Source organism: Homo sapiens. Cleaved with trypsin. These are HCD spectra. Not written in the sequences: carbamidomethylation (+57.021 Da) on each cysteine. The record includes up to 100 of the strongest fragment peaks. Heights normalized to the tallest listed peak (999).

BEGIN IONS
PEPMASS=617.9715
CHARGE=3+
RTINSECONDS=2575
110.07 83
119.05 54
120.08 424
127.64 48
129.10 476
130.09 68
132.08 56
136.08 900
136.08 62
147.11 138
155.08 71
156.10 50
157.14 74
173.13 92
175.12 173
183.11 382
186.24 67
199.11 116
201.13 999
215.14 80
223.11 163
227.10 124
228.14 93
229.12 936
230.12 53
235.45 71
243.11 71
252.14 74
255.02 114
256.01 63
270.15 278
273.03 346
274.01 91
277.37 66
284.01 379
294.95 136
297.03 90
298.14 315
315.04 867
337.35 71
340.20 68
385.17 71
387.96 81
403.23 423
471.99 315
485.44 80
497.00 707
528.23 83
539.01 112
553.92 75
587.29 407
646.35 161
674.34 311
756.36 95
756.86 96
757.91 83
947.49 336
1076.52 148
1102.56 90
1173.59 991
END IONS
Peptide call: LDLSSYPEATEKN[+0.9840]VER (prob. 90%)
Formula: C79H126N20O31 | Calculated monoisotopic mass: 1850.8898 Da | Error: +1.6 ppm | Matched intensity: 45% | Bond coverage: 7 of 15 | From protein: EP300-interacting inhibitor of differentiation 3 (EID3, Q8N140) | Taxon: Homo sapiens | Measured neutral mass: 1850.893 Da
Labelled peaks: 136.08 [immonium Y], 175.12 [y1], 199.11 [internal PE-CO], 201.13 [a2], 227.10 [internal PE], 229.12 [b2], 298.14 [internal PEA], 403.23 [y3], 528.23 [internal PEATE], 587.29 [y10++], 646.35 [y5], 947.49 [y8], 1076.52 [y9], 1173.59 [y10]